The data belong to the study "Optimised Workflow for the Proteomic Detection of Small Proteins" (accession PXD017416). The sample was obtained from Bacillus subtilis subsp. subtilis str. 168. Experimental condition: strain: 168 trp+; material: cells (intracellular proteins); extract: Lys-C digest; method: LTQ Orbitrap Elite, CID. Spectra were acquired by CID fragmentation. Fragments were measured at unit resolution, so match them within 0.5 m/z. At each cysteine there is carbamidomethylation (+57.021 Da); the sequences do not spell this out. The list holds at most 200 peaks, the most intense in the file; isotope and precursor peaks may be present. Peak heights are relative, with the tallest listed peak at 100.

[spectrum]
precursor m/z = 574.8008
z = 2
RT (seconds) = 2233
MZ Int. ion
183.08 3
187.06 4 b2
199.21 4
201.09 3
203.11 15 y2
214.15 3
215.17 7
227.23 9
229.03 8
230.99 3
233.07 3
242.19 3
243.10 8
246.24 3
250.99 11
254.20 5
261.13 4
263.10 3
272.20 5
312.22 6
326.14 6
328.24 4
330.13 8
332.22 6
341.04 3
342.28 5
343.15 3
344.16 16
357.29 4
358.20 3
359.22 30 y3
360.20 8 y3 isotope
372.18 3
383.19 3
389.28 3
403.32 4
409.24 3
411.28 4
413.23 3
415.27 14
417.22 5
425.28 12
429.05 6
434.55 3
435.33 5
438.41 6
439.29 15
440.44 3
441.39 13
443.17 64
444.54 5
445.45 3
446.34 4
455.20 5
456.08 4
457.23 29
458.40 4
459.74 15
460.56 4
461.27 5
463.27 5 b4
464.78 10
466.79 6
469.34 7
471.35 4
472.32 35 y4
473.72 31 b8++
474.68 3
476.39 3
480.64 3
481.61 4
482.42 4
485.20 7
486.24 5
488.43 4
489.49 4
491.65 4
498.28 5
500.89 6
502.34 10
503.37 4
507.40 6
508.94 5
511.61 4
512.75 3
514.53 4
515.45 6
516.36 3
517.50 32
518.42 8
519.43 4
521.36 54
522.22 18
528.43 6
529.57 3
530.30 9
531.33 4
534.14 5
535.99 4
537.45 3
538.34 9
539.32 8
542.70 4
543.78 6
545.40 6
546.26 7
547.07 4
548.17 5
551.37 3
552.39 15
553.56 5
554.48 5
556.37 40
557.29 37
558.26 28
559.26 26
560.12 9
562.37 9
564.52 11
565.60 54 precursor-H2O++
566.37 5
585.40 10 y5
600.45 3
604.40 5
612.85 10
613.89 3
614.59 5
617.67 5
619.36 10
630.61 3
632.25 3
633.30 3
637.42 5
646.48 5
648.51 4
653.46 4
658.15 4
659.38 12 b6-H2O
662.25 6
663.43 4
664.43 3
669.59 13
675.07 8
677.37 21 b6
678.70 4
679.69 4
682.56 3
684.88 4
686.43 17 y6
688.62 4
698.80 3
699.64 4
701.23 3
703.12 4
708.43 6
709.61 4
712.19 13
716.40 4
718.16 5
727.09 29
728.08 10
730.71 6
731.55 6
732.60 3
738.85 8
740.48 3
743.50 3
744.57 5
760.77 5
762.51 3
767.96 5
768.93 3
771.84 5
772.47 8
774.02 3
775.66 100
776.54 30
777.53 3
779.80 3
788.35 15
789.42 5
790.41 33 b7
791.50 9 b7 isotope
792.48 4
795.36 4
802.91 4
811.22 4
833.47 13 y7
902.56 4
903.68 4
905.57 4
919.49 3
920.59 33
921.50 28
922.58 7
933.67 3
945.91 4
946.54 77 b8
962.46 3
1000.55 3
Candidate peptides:
* GEEFTLIRPS	99%
Mods: none; Chemical formula: C51H81N13O17; Calculated mass: 1147.5873 Da; Mass error: -0.3 ppm; Backbone bonds with an ion: 7 of 9; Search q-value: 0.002; Protein match: Uncharacterized protein YwrF (ywrF, O05220); Position in protein: 196-205; Observed mass: 1147.587 Da; Peptide ends: one end was not made by the enzyme